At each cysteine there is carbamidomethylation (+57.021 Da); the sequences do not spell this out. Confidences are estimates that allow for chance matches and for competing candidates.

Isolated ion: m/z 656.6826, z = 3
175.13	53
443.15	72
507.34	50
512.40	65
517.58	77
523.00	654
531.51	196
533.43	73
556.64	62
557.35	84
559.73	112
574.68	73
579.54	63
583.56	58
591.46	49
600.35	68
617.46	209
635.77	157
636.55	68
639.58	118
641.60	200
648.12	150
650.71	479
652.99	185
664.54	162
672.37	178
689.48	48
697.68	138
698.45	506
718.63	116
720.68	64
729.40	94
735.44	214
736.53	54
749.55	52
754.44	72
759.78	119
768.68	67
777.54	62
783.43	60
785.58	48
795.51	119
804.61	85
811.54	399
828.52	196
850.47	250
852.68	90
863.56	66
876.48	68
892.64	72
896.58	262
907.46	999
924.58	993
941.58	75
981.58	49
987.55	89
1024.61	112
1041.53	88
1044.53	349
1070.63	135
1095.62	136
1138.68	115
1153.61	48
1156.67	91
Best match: RLLEADLLHGDAMTVTGR (confident)
Elemental formula: C83H142N26O27S
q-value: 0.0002
Residues whose order the peaks leave open: R1-E4, A5-D6, T14-G17
Labelled peaks: y(1) at 175.13 | y(5) at 533.43 | y(6) at 664.54 | y(7) at 735.44 | y(8) at 850.47 | y(9) at 907.46 | y(10) at 1044.53 | y(10) 2+ at 523.00 | y(11) 2+ at 579.54 | y(12) 2+ at 635.77 | b(4) at 512.40 | b(6) at 698.45 | b(7) at 811.54 | b(8) at 924.58 | b(9) 2+ at 531.51 | b(10) 2+ at 559.73 | b(11) 2+ at 617.46 | b(12) 2+ at 652.99 | b(13) 2+ at 718.63 | a(8) at 896.58 | precursor-H2O 3+ at 650.71 | y(7) isotope at 736.53

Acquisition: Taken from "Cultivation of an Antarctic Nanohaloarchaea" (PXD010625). Cell pellet bead-beaten in RIPA buffer; proteins separated on 3-8% Tris-acetate gel, silver-stained, sliced by size range, reduced, alkylated, trypsin-digested in gel; nanoLC-MS/MS on Orbitrap Fusion Lumos. Experimental condition: run type: fraction series; organism: Candidatus Nanohaloarchaeum antarcticus with Halorubrum lacusprofundi (enrichment co-culture); material: cells (whole cell protein extract); extract: SDS-PAGE gel slice, in-gel trypsin digest; fraction: gel slice 52-95 kDa. Digestion enzyme: trypsin. The mass spectrometer was Orbitrap Fusion Lumos. Low-resolution MS/MS; allow 0.5 m/z on fragment masses.